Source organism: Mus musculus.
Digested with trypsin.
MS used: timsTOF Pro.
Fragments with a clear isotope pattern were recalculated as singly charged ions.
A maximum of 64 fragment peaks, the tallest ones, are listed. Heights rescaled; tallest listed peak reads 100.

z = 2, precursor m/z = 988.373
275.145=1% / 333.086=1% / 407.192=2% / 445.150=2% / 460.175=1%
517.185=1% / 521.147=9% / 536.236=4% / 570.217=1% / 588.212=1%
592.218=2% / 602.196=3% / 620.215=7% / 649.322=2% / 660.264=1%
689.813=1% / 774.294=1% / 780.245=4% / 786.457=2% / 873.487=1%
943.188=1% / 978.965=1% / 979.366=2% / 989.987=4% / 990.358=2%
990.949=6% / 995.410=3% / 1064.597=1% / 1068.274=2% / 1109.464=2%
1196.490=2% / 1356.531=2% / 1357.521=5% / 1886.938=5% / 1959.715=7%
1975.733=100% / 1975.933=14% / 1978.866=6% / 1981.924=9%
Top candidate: C(cam)GDGMVC(cam)SNGEC(cam)IEMEK, 0.99
Elemental formula: C74H122N22O31S5
Calculated mass: 1974.7250 Da
Intensity explained: 65%
Bond coverage: 9 of 16
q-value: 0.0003
Protein's organism: Mus musculus
Precursor neutral mass: 1974.731 Da
Peak labels:
333.086,b3+
407.192,y3+
521.147,b5+
536.236,y4+
592.218,a6+
602.196,b6-H2O+
620.215,b6+
649.322,y5+
780.245,b7+
979.366,precursor-H2O++
995.410,y8+
1109.464,y9+
1196.490,y10+
1356.531,y11+
1975.733,precursor+